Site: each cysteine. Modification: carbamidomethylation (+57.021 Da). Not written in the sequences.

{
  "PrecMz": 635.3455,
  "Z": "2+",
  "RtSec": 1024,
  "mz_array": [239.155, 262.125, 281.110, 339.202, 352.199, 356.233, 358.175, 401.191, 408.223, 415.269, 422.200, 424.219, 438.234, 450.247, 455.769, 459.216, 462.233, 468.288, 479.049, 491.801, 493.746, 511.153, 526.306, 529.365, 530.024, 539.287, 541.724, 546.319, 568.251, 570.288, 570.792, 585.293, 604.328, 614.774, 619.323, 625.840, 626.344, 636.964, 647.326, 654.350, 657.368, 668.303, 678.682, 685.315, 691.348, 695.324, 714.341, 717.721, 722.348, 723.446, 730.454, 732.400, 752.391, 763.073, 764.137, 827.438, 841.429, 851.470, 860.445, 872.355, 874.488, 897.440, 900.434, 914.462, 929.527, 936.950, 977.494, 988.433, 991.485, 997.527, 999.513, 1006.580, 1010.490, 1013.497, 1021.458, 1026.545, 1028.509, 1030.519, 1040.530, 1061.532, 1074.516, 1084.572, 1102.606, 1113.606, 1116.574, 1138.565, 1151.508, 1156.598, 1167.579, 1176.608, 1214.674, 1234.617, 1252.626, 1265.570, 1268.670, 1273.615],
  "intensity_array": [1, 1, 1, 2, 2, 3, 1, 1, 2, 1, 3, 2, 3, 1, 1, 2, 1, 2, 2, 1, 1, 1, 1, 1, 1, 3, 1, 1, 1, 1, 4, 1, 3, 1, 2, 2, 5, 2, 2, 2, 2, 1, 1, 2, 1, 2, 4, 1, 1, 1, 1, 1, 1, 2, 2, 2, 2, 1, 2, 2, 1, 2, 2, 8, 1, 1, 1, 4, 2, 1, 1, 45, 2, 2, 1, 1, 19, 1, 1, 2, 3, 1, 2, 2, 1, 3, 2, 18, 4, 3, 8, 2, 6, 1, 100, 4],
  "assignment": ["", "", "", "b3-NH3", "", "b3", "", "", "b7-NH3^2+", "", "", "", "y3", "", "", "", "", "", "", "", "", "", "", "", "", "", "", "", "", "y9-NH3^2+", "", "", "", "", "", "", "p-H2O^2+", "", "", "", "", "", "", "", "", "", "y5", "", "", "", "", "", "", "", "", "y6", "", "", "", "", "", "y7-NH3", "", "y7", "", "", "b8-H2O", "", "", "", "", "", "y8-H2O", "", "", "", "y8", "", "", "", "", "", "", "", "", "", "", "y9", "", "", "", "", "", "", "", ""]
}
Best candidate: LKNSLFEYQK - secure
PTMs: none | Elemental formula: C59H92N14O17 | Monoisotopic mass: 1268.6765 Da | Error: -0.0 ppm | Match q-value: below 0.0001 | Measured neutral mass: 1268.676 Da | Order not shown by the fragments: F6-E7, Y8-K10

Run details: organism=Homo sapiens. Protein digestion was performed with trypsin. Instrument for these spectra: maXis.